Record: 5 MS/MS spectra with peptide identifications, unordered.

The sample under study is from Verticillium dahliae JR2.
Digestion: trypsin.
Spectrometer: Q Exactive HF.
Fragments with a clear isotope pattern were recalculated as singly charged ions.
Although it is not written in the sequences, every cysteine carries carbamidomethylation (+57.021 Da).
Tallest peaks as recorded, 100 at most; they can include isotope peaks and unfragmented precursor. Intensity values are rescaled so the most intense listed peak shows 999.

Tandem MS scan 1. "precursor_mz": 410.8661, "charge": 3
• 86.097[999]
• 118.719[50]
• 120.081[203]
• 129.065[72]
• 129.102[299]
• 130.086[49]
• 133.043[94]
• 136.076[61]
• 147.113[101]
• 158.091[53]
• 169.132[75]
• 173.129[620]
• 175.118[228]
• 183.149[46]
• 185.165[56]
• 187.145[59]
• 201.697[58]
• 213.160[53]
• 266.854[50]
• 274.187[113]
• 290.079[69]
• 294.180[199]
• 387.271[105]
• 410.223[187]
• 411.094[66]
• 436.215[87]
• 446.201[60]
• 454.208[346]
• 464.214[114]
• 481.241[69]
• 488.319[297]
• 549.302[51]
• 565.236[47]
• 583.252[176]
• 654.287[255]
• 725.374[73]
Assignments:
- 147.113: y1 +K
- 294.180: y2 +F
- 454.208: y3 +C
- 583.252: y4 +E
- 654.287: y5 +A
- 464.214: b4
- 129.102: y1-H2O
- 130.086: y1-NH3
- 565.236: y4-H2O
- 446.201: b4-H2O
- 436.215: a4
- 290.079: internal-EC
- 86.097: Imm-L/I
- 120.081: Imm-F
- 133.043: Imm-C(cam)
- 136.076: Imm-Y
Leading candidate: KYDGIAECFK, near certain, 99%
Theoretical neutral mass: 1229.5751 Da

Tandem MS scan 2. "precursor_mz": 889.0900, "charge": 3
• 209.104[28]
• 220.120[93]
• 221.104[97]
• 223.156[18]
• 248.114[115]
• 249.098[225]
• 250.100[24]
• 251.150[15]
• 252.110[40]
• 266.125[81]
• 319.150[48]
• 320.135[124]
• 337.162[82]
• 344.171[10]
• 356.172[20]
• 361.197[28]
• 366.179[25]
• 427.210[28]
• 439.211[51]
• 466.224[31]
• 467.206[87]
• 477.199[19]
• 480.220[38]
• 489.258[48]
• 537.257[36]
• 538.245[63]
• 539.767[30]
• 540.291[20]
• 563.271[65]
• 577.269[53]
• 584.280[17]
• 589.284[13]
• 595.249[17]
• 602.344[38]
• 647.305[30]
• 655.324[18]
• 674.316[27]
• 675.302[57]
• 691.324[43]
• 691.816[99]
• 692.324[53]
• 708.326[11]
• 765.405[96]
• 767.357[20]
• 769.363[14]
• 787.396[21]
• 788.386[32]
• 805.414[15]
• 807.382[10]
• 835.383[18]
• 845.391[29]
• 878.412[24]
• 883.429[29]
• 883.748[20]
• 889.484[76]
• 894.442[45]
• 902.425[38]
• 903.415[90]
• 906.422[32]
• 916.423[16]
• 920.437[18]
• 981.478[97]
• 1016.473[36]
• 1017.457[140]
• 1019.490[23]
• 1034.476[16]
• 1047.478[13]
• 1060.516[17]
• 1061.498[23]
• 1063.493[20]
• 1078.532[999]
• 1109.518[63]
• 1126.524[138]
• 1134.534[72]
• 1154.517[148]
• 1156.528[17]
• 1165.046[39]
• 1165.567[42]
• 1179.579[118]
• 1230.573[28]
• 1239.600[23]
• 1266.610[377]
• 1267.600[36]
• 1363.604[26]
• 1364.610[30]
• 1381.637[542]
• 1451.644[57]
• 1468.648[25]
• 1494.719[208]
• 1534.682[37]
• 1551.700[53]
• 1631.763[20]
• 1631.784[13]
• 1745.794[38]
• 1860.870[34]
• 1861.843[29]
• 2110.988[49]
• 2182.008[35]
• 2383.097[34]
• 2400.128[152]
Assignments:
- 361.197: y2 +WR
- 489.258: y3 +Q
- 602.344: y4 +I
- 765.405: y5 +Y
- 894.442: y6 +E
- 981.478: y7 +S
- 1078.532: y8 +P
- 539.767: y8++
- 1179.579: y9 +T
- 1266.610: y10 +S
- 1381.637: y11 +D
- 691.324: y11++
- 1494.719: y12 +L
- 1631.784: y13 +H
- 1860.870: y15 +DN
- 2110.988: y17 +HI
- 2182.008: y18 +A
- 1165.046: y19++ +F
- 2400.128: y20 +A
- 266.125: b2 +QH
- 337.162: b3 +A
- 805.414: b7
- 920.437: b8 +D
- 1034.476: b9 +N
- 344.171: y2-NH3
- 439.211: y6-NH3++
- 1060.516: y8-H2O
- 1061.498: y8-NH3
- 1364.610: y11-NH3
- 807.382: y13-H2O++
- 1047.478: y17-NH3++
- 1156.528: y19-NH3++
- 2383.097: y20-NH3
- 248.114: b2-H2O
- 249.098: b2-NH3
- 319.150: b3-H2O
- 320.135: b3-NH3
- 466.224: b4-H2O
- 467.206: b4-NH3
- 537.257: b5-H2O
- 538.245: b5-NH3
- 674.316: b6-H2O
- 675.302: b6-NH3
- 787.396: b7-H2O
- 788.386: b7-NH3
- 902.425: b8-H2O
- 903.415: b8-NH3
- 1016.473: b9-H2O
- 1017.457: b9-NH3
- 1154.517: b10-NH3
- 577.269: b10-H2O++
- 691.816: b12-NH3++
- 1468.648: b13-H2O
- 209.104: internal-HA
- 223.156: internal-HI-CO
- 251.150: internal-HI
- 252.110: internal-NH
- 356.172: internal-HAF
- 366.179: internal-HID
- 427.210: internal-HAFA
- 477.199: internal-PSEY
- 480.220: internal-HIDN
- 250.100: b2-NH3 M+1
- 692.324: b12-NH3++ M+1
Leading candidate: QHAFAHIDNHLDSTPSEYIQWR, near certain, 99%
Theoretical neutral mass: 2664.2469 Da

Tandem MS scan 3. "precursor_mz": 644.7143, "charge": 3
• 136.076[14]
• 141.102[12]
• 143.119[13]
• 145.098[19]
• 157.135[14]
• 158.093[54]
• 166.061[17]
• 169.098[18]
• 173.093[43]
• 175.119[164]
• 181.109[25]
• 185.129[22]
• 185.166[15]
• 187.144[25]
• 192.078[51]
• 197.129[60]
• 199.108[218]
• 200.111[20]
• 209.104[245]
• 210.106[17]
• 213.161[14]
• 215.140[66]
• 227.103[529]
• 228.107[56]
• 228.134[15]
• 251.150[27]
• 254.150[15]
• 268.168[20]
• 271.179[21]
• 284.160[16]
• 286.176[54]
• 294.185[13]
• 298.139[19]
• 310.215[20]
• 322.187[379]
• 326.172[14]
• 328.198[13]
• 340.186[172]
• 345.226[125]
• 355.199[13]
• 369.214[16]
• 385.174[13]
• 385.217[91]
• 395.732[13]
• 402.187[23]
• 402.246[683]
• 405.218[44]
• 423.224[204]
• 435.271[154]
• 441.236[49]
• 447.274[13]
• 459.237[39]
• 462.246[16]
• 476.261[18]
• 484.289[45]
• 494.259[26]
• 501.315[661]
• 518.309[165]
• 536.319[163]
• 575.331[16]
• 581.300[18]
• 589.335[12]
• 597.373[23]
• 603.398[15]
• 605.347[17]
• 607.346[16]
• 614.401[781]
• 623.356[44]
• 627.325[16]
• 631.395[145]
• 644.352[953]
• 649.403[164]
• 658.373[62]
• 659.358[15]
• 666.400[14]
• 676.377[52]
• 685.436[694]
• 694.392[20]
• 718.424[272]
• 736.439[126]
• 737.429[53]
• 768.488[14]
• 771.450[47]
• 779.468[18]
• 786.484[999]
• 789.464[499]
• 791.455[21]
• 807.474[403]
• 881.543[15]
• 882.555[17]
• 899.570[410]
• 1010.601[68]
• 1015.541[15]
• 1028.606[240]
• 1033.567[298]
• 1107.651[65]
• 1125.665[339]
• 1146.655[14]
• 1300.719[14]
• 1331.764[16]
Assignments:
- 175.119: y1 +R
- 345.226: y3 +GL
- 402.246: y4 +G
- 501.315: y5 +V
- 614.401: y6 +L
- 685.436: y7 +A
- 786.484: y8 +T
- 899.570: y9 +L
- 1028.606: y10 +E
- 1125.665: y11 +P
- 209.104: b2 +AH
- 322.187: b3 +L
- 435.271: b4 +L
- 536.319: b5 +T
- 649.403: b6 +L
- 736.439: b7 +S
- 807.474: b8 +A
- 1033.567: b10 +PE
- 1146.655: b11 +L
- 158.093: y1-NH3
- 271.179: y2-NH3
- 328.198: y3-NH3
- 385.217: y4-NH3
- 484.289: y5-NH3
- 597.373: y6-NH3
- 1010.601: y10-H2O
- 1107.651: y11-H2O
- 518.309: b5-H2O
- 631.395: b6-H2O
- 718.424: b7-H2O
- 789.464: b8-H2O
- 1300.719: b13-H2O
- 181.109: a2
- 141.102: internal-AP-CO
- 145.098: internal-TA-CO
- 157.135: internal-AL-CO
- 169.098: internal-AP
- 173.093: internal-TA
- 185.129: internal-AL
- 185.166: internal-LV-CO
- 187.144: internal-LT-CO
- 197.129: internal-LT-H2O
- 199.108: internal-PE-CO
- 213.161: internal-LV
- 215.140: internal-LT
- 227.103: internal-PE
- 228.134: internal-GGL
- 251.150: internal-HL
- 268.168: internal-LTA-H2O
- 286.176: internal-LTA
- 298.139: internal-APE
- 340.186: internal-PEL
- 369.214: internal-LSAP
- 385.174: internal-SAPE
- 441.236: internal-PELT
- 200.111: internal-PE-CO M+1
- 210.106: b2 M+1
- 228.107: internal-PE M+1
Leading candidate: AHLLTLSAPELTALVGGLR, near certain, 99%
Theoretical neutral mass: 1931.1204 Da

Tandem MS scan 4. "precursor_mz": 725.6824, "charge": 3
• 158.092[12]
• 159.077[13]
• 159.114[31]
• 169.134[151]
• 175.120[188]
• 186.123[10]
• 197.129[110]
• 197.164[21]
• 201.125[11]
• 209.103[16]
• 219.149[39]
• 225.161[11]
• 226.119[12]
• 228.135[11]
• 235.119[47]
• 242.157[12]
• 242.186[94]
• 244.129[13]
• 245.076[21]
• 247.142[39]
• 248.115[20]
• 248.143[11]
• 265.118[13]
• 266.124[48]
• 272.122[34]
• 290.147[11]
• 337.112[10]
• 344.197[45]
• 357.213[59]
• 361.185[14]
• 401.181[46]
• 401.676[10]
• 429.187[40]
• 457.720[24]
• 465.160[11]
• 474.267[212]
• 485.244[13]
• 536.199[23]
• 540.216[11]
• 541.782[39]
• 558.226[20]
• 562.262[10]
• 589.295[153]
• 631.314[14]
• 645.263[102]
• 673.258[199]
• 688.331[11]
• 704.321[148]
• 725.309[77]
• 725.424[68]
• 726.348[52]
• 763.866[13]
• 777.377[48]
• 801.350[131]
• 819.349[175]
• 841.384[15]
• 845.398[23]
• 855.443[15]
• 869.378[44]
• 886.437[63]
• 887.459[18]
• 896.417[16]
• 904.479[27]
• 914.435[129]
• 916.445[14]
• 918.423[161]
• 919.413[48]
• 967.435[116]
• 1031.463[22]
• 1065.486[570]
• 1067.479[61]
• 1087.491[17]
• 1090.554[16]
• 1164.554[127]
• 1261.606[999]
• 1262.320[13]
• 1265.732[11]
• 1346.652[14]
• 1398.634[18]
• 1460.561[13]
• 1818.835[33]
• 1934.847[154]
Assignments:
- 175.120: y1 +R
- 290.147: y2 +D
- 361.185: y3 +A
- 474.267: y4 +L
- 589.295: y5 +D
- 704.321: y6 +D
- 819.349: y7 +D
- 918.423: y8 +V
- 1065.486: y9 +F
- 1164.554: y10 +V
- 1261.606: y11 +P
- 631.314: y11++
- 763.866: y14++ +GAH
- 845.398: y15++ +Y
- 1818.835: y16 +E
- 967.435: y17++ +D
- 242.186: b2 +LK
- 357.213: b3 +D
- 777.377: b7
- 914.435: b8 +H
- 457.720: b8++
- 158.092: y1-NH3
- 225.161: b2-NH3
- 235.119: b4-NH3++
- 688.331: b6-H2O
- 896.417: b8-H2O
- 886.437: a8
- 169.134: internal-PV-CO
- 197.129: internal-PV
- 209.103: internal-AH
- 244.129: internal-KD
- 245.076: internal-DE
- 266.124: internal-GAH
- 344.197: internal-PVF
- 429.187: internal-YGAH
- 465.160: internal-DEYG
Leading candidate: LKDEYGAHPVFVDDDLADR, near certain, 99%
Theoretical neutral mass: 2174.0280 Da

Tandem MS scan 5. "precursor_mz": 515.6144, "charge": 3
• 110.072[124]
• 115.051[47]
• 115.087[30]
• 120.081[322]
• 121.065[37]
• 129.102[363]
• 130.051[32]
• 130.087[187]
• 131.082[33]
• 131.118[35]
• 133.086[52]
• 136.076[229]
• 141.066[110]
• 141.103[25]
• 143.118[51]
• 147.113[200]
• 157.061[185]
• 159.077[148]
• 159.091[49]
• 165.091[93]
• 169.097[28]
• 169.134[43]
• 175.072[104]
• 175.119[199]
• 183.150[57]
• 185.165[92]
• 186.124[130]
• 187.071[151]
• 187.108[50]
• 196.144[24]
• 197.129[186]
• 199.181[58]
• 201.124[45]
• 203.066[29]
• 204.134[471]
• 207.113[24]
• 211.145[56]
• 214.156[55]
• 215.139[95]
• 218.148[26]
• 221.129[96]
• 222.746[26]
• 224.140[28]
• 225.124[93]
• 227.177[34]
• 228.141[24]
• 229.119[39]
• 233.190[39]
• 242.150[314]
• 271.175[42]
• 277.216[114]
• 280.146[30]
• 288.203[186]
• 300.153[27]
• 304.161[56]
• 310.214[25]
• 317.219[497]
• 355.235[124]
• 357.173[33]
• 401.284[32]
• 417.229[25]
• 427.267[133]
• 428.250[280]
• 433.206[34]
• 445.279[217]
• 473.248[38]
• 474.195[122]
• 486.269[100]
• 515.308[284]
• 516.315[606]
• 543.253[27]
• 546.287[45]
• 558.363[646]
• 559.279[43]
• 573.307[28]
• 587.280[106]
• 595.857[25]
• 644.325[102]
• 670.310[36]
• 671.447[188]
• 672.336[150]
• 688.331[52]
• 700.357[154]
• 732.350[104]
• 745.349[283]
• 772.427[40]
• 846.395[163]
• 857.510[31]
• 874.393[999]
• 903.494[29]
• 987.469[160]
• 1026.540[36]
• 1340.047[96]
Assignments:
- 147.113: y1 +K
- 204.134: y2 +G
- 317.219: y3 +I
- 445.279: y4 +Q
- 558.363: y5 +L
- 671.447: y6 +I
- 857.510: y8 +GE
- 203.066: b2 +SD
- 474.195: b4 +DR
- 587.280: b5 +L
- 688.331: b6 +T
- 745.349: b7 +G
- 874.393: b8 +E
- 987.469: b9 +I
- 129.102: y1-H2O
- 130.087: y1-NH3
- 186.124: y2-H2O
- 187.108: y2-NH3
- 427.267: y4-H2O
- 428.250: y4-NH3
- 175.072: a2
- 846.395: a8
- 131.082: internal-TG-CO
- 141.066: internal-TG-H2O
- 159.077: internal-TG
- 187.071: internal-GE
- 197.129: internal-LT-H2O
- 199.181: internal-IL-CO
- 214.156: internal-LQ-CO
- 215.139: internal-LT
- 227.177: internal-IL
- 242.150: internal-LQ
- 355.235: internal-ILQ
- 486.269: internal-DRLT
Leading candidate: SDDRLTGEILQIGK, near certain, 99%
Theoretical neutral mass: 1543.8206 Da